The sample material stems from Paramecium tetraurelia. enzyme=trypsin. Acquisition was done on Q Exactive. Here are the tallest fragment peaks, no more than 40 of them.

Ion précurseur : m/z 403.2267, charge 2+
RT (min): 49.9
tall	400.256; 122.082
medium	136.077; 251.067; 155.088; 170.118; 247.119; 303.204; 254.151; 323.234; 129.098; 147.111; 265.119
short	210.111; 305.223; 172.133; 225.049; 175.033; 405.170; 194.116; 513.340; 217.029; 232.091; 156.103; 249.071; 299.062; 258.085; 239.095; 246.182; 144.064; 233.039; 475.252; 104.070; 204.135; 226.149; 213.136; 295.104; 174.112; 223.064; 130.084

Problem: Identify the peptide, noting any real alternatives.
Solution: EYIPGVK
Posterior probability: 99%

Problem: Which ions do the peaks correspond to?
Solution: 147.11 y1 | 246.18 y2 | 303.20 y3 | 400.26 y4 | 513.34 y5 | 130.08 y1-NH3 | 265.12 a2 | 254.15 internal-PGV | 136.08 immonium Y

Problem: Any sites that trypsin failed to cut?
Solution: Zero missed sites.

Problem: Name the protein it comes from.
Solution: Major vault protein (GSPATT00038537001, A0CI16), residues 363 to 369 (not unique: other genes encoding it, 1).

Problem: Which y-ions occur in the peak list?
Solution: y1, y2, y3, y4 and y5.